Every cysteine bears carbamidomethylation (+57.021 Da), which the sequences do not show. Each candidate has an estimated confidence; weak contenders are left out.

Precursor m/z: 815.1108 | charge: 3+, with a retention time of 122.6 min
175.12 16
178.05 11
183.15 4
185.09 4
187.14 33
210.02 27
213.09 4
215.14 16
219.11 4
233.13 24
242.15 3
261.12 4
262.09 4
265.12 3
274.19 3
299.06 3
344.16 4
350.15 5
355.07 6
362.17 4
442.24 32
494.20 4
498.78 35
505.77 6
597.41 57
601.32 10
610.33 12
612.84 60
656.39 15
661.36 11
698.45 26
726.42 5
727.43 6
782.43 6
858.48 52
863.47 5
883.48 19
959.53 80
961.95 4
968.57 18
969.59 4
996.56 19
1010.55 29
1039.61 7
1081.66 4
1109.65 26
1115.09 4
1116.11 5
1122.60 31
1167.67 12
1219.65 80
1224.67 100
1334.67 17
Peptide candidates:
#1 TLFHRLDLIDPYTCTPLIVR	high, 99%
PTMs: only the fixed ones | Chemical formula: C112H179N29O30S | Intensity explained: 81% | Backbone bonds with an ion: 12 of 19
Marked peaks:
1224.67: b10
959.53: y8
1219.65: y10
612.84: b10++
597.41: y5
858.48: y7
498.78: b8++
187.14: a2
442.24: b7++
1122.60: y9
1109.65: b9
698.45: y6
233.13: internal PY-CO
883.48: b7
996.56: b8
1334.67: y11
175.12: y1
215.14: b2
610.33: y10++
661.36: b11++
601.32: y10-H2O++
1115.09: y18++
213.09: internal DP
362.17: internal PYT
261.12: internal PY
1081.66: a9
185.09: internal DP-CO
262.09: internal TC
265.12: internal YT
274.19: y2
Further peaks fit a co-eluting peptide: FAMLGAAGAIAPEILGK, 2+, precursor 815.46. Ions: b2 219.11, b3 350.15, y6 656.39, y10 968.57, y11 1039.61, y13 1167.67

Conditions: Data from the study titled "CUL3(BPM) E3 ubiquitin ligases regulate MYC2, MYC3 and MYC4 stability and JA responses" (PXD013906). The origin of the sample is Arabidopsis thaliana. Sample details: material: seedlings; genotype: 35S:GFP-BPM6 overexpression; extract: co-immunoprecipitation. The proteins had been digested by trypsin. The instrument in this experiment was Q Exactive.